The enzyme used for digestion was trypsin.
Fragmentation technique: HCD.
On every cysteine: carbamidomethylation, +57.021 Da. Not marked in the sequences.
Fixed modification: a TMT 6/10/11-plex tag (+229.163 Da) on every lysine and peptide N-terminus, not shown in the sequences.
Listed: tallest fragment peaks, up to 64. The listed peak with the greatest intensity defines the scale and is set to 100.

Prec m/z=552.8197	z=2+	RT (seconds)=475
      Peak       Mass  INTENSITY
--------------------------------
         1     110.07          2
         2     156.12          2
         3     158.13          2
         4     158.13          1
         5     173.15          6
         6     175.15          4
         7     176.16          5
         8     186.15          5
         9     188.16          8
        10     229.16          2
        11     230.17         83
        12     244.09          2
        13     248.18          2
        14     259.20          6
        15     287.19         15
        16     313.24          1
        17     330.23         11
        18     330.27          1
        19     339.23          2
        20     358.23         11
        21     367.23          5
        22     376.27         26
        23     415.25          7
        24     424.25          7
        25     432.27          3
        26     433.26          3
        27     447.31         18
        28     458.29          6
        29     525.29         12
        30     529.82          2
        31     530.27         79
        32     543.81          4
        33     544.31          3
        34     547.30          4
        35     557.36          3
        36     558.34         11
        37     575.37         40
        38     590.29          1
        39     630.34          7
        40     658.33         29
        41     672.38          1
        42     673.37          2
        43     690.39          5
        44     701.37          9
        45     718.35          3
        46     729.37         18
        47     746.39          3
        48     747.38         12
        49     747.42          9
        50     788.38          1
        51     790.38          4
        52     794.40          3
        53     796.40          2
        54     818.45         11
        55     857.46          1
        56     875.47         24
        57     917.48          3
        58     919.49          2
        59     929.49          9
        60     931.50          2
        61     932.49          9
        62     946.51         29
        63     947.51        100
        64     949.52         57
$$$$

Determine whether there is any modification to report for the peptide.
The answer is no.

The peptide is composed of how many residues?
The peptide has 7 residues.

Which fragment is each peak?
230.17: intact tag
530.27: b4
575.37: y3
658.33: b5
376.27: y1
729.37: b6
447.31: y2
287.19: b1
330.23: a2
818.45: y6
558.34: y3-NH3
358.23: b2
747.42: y5
701.37: a6
630.34: a5
415.25: b3
259.20: a1
690.39: y4
543.81: precursor-H2O^2
557.36: y3-H2O
544.31: precursor-NH3^2
673.37: y4-NH3
244.09: internal DQ
672.38: y4-H2O

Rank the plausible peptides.
GAGDQAK, probability 0.99